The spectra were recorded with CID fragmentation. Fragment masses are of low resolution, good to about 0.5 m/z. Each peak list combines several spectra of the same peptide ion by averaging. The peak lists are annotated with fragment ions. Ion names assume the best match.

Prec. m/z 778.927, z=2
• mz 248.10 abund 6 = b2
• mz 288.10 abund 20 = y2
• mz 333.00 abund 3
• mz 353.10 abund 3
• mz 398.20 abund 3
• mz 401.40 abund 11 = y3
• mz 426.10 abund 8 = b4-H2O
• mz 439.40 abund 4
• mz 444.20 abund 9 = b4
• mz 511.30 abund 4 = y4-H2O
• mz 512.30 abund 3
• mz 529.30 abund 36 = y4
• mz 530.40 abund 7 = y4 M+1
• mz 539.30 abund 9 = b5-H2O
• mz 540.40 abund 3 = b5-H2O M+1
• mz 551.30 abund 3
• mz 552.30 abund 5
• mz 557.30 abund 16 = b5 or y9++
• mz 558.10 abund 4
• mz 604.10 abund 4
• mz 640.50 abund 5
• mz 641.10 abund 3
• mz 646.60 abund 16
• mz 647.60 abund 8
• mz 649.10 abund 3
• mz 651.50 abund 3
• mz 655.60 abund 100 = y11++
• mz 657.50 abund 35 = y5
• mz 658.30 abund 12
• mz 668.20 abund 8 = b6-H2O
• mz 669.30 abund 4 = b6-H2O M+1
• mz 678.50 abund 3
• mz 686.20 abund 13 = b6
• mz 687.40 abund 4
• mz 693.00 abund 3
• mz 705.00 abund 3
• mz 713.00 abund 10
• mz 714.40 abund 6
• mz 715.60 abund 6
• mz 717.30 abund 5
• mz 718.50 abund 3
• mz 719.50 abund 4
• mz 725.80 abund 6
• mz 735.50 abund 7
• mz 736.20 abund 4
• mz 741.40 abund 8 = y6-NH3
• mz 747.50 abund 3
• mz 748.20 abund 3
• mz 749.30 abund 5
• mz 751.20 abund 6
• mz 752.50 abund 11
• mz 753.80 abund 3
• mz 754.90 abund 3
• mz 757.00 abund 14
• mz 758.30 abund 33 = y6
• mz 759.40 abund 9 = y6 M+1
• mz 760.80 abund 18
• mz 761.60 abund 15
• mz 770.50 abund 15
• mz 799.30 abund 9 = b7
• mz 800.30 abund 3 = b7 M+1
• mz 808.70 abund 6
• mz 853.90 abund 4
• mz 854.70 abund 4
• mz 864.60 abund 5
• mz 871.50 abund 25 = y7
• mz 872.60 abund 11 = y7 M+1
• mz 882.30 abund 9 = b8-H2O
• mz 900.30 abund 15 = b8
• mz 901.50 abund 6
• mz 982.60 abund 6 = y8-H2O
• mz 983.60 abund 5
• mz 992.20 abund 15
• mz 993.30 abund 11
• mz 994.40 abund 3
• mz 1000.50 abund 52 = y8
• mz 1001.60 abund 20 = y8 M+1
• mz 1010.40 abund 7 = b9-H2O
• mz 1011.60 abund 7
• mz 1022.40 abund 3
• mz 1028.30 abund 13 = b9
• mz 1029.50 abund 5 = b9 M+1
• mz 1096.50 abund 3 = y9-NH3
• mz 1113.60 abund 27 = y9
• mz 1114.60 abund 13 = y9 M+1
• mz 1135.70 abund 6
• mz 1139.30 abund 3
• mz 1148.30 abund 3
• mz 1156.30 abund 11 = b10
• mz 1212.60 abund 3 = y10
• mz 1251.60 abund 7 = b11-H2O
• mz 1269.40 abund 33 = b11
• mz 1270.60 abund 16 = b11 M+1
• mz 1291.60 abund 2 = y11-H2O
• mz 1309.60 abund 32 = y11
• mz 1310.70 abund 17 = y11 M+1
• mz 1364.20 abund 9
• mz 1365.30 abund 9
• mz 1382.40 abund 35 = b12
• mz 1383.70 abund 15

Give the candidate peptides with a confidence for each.
SC[Carbamidomethyl]PVIELTQQLIR 99%

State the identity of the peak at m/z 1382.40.
m/z 1382.40 is assigned as b12, that is, the first 12 residues (SCPVIELTQQLI), charge 1+.

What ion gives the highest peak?
It is y11++ at m/z 655.60: the last 11 residues (PVIELTQQLIR), charge 2+.